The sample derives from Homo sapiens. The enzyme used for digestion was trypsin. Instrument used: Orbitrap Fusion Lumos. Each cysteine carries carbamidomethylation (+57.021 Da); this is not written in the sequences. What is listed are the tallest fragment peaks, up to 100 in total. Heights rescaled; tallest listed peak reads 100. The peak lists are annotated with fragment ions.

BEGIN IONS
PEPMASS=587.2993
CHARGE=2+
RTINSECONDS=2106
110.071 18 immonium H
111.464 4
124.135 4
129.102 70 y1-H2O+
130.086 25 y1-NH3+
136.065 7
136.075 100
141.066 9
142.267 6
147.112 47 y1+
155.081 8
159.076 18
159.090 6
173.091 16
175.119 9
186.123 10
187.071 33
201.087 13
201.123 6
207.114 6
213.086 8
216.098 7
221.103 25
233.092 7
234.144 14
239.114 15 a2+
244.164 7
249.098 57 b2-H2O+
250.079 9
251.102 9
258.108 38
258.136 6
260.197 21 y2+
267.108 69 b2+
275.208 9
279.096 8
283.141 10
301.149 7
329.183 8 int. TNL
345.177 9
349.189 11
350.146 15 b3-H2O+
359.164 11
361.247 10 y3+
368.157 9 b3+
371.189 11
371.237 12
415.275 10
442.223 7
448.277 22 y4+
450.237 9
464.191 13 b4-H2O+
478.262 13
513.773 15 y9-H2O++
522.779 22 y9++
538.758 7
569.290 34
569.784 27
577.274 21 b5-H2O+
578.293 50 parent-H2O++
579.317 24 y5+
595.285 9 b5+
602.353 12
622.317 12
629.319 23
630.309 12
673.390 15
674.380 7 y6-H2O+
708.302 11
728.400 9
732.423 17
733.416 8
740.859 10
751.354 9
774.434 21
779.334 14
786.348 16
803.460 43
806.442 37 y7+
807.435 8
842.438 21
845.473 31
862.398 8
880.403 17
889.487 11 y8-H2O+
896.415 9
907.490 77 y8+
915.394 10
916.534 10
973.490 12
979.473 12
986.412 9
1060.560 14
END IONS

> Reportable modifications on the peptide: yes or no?
Nope.

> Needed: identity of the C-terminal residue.
K, lysine.

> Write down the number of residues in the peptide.
Residue count: 10.

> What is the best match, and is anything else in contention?
EHTNLMSTLK
Conf.: secure, 99%
Also possible: nothing close